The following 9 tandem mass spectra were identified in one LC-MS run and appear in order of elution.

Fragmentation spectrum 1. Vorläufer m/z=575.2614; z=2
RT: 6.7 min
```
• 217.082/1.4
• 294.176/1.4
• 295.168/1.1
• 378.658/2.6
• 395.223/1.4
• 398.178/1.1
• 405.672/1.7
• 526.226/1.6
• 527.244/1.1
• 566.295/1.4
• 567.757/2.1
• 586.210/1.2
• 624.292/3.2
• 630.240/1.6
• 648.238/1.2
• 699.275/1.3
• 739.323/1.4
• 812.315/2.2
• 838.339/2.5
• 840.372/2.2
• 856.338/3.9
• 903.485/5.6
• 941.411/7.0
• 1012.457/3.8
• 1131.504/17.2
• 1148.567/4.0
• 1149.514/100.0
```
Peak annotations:
mz,ion
294.176,y2 +FK
395.223,y3 +T
624.292,y6 +GDG
739.323,y7 +D
840.372,y8 +T
941.411,y9 +T
1012.457,y10 +A
526.226,b5
856.338,b9
838.339,b9-H2O
1149.514,prec
Leading candidate: HATTDGDGTFK - high, 99%
Intensity explained: 73%
Measured neutral mass: 1148.508 Da

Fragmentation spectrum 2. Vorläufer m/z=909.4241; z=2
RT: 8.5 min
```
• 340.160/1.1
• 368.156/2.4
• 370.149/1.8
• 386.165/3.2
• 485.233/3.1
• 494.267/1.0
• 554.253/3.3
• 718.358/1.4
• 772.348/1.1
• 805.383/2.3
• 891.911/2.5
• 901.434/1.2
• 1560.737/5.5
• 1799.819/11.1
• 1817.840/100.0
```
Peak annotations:
mz,ion
494.267,y4
718.358,y6 +SH
805.383,y7 +S
1560.737,y14
386.165,b3 +EQQ
485.233,b4 +V
901.434,y8-H2O
772.348,y14-NH3^2+
368.156,b3-H2O
554.253,b5-H2O
1817.840,prec
Leading candidate: EQQVSVNNNSSHFEAK - fairly high, 90%
Intensity explained: 88%
Measured neutral mass: 1816.834 Da

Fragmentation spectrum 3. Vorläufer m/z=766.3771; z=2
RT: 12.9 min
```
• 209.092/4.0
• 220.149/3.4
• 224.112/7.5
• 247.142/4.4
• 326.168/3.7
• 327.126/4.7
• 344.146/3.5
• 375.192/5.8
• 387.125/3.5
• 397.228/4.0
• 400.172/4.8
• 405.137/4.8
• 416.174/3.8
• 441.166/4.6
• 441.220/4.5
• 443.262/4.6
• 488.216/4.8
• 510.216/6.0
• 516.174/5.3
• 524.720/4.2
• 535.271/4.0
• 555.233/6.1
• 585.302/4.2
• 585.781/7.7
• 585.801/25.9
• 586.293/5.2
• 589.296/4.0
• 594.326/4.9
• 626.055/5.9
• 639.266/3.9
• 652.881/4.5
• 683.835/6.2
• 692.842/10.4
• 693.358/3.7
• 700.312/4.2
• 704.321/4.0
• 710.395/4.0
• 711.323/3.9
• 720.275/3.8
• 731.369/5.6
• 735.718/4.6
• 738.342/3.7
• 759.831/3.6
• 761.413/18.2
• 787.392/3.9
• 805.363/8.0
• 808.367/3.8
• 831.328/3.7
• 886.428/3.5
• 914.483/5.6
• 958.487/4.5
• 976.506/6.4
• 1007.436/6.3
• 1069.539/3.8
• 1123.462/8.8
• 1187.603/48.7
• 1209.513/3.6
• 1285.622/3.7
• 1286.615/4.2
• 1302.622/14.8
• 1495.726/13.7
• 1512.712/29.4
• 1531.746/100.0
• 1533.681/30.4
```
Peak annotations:
mz,ion
710.395,y6
1069.539,y9 +PDF
535.271,y9^2+
1285.622,y11 +ES
692.842,y12^2+ +V
247.142,b2 +FV
693.358,y6-NH3
683.835,y12-H2O^2+
1531.746,prec
1286.615,y11 isotope
Leading candidate: FVESPDFNHQIAK - fairly high, 90%
Intensity explained: 26%
Measured neutral mass: 1530.740 Da

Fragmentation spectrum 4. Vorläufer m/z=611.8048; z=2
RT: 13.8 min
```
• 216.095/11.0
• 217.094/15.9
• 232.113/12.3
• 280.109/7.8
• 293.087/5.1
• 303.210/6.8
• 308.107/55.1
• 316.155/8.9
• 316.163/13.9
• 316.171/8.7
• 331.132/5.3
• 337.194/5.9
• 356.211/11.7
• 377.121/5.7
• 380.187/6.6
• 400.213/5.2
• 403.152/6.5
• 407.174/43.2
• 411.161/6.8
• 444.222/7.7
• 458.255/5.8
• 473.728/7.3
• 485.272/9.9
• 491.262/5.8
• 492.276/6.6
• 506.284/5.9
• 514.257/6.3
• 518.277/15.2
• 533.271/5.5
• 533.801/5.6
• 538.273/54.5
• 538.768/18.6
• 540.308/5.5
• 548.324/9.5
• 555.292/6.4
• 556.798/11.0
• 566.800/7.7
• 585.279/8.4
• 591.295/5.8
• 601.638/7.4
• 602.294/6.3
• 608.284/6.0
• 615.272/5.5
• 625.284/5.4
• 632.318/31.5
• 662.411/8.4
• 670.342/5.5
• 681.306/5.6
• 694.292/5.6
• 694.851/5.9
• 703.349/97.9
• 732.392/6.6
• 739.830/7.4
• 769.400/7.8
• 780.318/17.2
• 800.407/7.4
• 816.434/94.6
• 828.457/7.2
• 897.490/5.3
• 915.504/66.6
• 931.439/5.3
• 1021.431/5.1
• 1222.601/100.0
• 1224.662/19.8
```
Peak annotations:
mz,ion
518.277,y4
632.318,y5 +N
703.349,y6 +A
816.434,y7 +L
915.504,y8 +V
458.255,y8^2+
538.273,y9^2+ +C(cam)
308.107,b2 +FC(cam)
407.174,b3 +V
591.295,b5 +LA
400.213,y7-NH3^2+
280.109,a2
1222.601,prec
Leading candidate: FC(cam)VLANYAHK - high, 99%
Intensity explained: 59%
Measured neutral mass: 1221.595 Da

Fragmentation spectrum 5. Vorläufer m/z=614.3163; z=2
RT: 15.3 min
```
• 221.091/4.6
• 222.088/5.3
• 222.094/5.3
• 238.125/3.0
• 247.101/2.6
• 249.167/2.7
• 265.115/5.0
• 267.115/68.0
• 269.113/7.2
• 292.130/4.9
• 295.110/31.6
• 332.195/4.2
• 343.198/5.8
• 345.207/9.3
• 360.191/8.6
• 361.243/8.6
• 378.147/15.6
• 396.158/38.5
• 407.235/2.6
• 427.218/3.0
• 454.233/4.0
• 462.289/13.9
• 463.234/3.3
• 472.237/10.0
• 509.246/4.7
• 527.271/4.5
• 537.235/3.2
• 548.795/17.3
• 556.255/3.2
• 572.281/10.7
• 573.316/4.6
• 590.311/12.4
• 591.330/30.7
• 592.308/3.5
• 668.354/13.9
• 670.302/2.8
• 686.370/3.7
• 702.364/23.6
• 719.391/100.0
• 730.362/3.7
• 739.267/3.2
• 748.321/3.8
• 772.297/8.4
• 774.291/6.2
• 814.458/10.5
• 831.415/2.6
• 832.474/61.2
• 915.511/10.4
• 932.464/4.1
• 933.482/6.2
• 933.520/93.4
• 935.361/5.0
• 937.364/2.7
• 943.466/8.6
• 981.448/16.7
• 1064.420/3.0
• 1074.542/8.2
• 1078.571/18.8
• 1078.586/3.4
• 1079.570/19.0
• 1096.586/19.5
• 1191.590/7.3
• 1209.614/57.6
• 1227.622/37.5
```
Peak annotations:
mz,ion
361.243,y3 +LTK
462.289,y4 +T
591.330,y5 +E
719.391,y6 +Q
832.474,y7 +I
933.520,y8 +T
1096.586,y9 +Y
548.795,y9^2+
295.110,b2 +MY
396.158,b3 +T
573.316,y5-H2O
702.364,y6-NH3
814.458,y7-H2O
915.511,y8-H2O
1078.571,y9-H2O
378.147,b3-H2O
267.115,a2
1227.622,prec
265.115,YT internal
343.198,TIQ internal
472.237,TIQE internal
1079.570,y9-H2O isotope
Leading candidate: MYTIQETLTK - high, 99%
Intensity explained: 69%
Measured neutral mass: 1226.618 Da

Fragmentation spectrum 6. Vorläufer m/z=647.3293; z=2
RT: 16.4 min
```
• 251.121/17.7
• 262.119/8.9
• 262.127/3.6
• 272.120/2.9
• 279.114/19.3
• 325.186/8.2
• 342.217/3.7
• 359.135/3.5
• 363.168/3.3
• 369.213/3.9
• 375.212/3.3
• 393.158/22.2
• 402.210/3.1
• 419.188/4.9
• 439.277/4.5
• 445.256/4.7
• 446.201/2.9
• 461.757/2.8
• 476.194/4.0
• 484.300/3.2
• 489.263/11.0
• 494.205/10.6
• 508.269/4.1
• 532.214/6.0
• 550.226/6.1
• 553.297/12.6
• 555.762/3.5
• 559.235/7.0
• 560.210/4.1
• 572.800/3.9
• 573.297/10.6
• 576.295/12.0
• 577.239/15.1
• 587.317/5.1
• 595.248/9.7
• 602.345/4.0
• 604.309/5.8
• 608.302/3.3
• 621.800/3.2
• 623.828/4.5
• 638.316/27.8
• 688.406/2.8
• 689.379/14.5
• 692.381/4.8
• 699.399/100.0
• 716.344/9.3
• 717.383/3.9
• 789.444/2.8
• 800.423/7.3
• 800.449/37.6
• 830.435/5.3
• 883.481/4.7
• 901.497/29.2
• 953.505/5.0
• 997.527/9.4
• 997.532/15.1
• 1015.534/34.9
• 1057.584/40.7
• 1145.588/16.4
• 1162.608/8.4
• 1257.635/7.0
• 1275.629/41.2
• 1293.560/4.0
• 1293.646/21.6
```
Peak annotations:
mz,ion
489.263,y4
602.345,y5 +I
699.399,y6 +P
800.449,y7 +T
901.497,y8 +T
1015.534,y9 +N
508.269,y9^2+
1162.608,y10 +F
279.114,b2 +MF
393.158,b3 +N
494.205,b4 +T
595.248,b5 +T
883.481,y8-H2O
997.532,y9-H2O
1145.588,y10-NH3
572.800,y10-H2O^2+
573.297,y10-NH3^2+
476.194,b4-H2O
577.239,b5-H2O
251.121,a2
638.316,prec-H2O^2+
1293.646,prec
262.119,FN internal
325.186,PIN internal
553.297,PINID internal
Leading candidate: MFNTTPINIDK - high, 99%
Intensity explained: 63%
Measured neutral mass: 1292.644 Da

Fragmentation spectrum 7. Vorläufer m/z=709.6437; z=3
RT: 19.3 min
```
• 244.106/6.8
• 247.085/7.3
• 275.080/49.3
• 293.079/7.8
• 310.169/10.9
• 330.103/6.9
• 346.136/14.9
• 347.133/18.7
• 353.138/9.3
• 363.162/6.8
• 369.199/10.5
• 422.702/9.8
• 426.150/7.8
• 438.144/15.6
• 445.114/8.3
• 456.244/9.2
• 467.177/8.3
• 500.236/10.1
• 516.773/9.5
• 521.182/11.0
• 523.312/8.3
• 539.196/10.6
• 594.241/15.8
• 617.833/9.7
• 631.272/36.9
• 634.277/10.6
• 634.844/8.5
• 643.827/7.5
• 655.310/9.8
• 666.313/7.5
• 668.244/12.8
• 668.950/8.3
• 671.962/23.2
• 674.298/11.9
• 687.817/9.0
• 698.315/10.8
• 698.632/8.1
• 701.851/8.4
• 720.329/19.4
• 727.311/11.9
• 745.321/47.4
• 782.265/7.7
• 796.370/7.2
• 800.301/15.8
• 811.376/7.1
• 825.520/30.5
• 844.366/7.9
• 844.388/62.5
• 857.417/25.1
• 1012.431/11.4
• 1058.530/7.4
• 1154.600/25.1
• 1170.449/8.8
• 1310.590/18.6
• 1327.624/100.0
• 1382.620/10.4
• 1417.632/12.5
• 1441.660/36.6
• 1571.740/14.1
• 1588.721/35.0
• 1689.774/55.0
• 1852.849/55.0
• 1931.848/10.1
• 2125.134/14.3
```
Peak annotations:
mz,ion
369.199,y3 +GHR
500.236,y4 +M
631.272,y5 +M
745.321,y6 +N
844.388,y7 +V
422.702,y7^2+
1058.530,y9 +TI
1327.624,y12 +PDG
1441.660,y13 +N
1588.721,y14 +F
1689.774,y15 +T
1852.849,y16 +Y
275.080,b2 +NC(cam)
438.144,b3 +Y
539.196,b4 +T
800.301,b6 +FN
1170.449,b10
1382.620,b12 +IV
1310.590,y12-NH3
655.310,y12-H2O^2+
521.182,b4-H2O
668.244,b5-H2O
247.085,a2
Leading candidate: NC(cam)YTFNPDGTIVNMMGHR - high, 99%
Intensity explained: 57%
Measured neutral mass: 2125.909 Da

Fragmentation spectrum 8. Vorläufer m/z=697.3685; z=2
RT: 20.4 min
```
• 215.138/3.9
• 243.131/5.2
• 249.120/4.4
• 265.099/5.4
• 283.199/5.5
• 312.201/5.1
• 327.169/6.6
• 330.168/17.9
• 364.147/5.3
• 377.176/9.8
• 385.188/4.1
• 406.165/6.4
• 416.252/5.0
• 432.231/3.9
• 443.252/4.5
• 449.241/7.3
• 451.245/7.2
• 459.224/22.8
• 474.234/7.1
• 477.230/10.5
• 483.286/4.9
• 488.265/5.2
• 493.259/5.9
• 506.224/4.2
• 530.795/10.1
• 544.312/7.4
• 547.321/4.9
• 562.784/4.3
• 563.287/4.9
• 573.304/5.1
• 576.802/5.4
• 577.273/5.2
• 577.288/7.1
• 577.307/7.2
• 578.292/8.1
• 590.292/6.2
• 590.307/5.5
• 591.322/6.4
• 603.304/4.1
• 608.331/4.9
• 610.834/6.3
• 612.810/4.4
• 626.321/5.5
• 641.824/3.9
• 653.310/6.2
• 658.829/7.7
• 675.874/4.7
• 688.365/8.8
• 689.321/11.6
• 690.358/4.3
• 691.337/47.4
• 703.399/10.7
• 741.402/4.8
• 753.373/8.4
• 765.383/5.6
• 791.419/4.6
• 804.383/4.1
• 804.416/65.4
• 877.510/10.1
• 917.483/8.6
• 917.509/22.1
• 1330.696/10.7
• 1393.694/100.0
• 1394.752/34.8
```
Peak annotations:
mz,ion
377.176,y3 +SDR
577.288,y5 +SI
691.337,y6 +N
804.416,y7 +L
917.509,y8 +I
243.131,b2 +LE
330.168,b3 +S
477.230,b4 +F
590.307,b5 +I
703.399,b6 +L
459.224,b4-H2O
215.138,a2
688.365,prec-H2O^2+
364.147,ESF internal
Leading candidate: LESFILNSISDR - high, 99%
Intensity explained: 36%
Measured neutral mass: 1392.722 Da

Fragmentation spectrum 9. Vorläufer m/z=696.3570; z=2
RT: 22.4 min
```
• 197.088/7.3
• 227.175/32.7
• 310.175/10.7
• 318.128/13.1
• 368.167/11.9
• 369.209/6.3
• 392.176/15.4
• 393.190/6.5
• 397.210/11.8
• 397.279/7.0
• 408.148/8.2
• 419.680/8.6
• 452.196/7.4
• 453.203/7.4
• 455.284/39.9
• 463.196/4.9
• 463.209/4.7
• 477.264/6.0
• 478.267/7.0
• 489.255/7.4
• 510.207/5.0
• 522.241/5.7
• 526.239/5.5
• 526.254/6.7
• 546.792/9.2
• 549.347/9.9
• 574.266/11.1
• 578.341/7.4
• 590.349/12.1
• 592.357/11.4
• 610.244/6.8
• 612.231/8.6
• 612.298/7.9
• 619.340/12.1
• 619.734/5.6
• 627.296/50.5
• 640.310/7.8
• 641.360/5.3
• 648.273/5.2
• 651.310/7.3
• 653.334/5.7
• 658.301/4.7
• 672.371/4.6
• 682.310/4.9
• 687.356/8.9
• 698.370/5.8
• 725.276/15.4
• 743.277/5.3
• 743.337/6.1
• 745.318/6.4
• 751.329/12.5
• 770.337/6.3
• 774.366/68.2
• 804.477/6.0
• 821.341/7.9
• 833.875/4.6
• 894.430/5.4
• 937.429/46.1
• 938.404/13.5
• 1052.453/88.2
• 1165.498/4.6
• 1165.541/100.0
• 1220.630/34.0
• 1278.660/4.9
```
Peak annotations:
mz,ion
310.175,y2 +YK
397.210,y3 +S
526.254,y4 +E
627.296,y5 +T
774.366,y6 +F
937.429,y7 +Y
1052.453,y8 +D
1165.541,y9 +I
227.175,b2 +LL
455.284,b4 +ID
574.266,y9-H2O^2+
687.356,prec-H2O^2+
318.128,TES internal
Leading candidate: LLIDYFTESYK - high, 99%
Intensity explained: 55%
Measured neutral mass: 1390.699 Da

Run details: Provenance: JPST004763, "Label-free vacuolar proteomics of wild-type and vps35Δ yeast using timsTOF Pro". This one is from Saccharomyces cerevisiae. Sample conditions: strain: BY4741; material: isolated vacuoles; genotype: vps35 deletion; time: stationary phase. Cleavage enzyme: trypsin. For these measurements the instrument was timsTOF Pro.